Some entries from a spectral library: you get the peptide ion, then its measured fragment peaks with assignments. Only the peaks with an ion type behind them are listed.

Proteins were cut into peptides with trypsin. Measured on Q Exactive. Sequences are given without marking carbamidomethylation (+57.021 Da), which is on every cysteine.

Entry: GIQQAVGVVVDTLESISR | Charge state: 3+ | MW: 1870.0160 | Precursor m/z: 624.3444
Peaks
[591.307, 100.0] (y5)
[920.461, 86.1] (y8)
[462.269, 67.2] (y4)
[805.443, 55.9] (y7)
[704.390, 54.0] (y6)
[1019.545, 47.7] (y9)
[902.463, 17.3] (y8-H2O)
[753.422, 17.2] (b8)
[597.340, 16.3] (b6)
[175.119, 15.9] (y1)
[256.165, 15.4] (int VGV)
[299.174, 15.1] (b3)
[654.359, 12.5] (b7)
[262.152, 12.3] (y2)
[171.112, 11.5] (b2)
[375.238, 11.0] (y3)
[187.144, 10.2] (int TL-CO)
[245.124, 9.7] (y2-NH3)
[217.082, 9.7] (int DT)
[257.125, 9.3] (int QQ)
[215.140, 8.7] (int TL)
Match probability: 0.99

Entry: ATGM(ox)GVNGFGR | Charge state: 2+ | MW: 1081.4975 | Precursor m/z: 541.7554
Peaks
[706.362, 100.0] (y7)
[145.097, 90.5] (a2)
[550.274, 90.1] (y5)
[175.119, 62.1] (y1)
[232.140, 58.2] (y2)
[436.230, 58.2] (y4)
[173.092, 52.4] (b2)
[155.082, 28.1] (b2-H2O)
[910.422, 26.2] (y9)
[212.103, 24.7] (b3-H2O)
[120.081, 24.1] (F immonium)
[379.210, 17.5] (y3)
[649.344, 15.9] (y6)
[230.114, 15.3] (b3)
Match probability: 0.99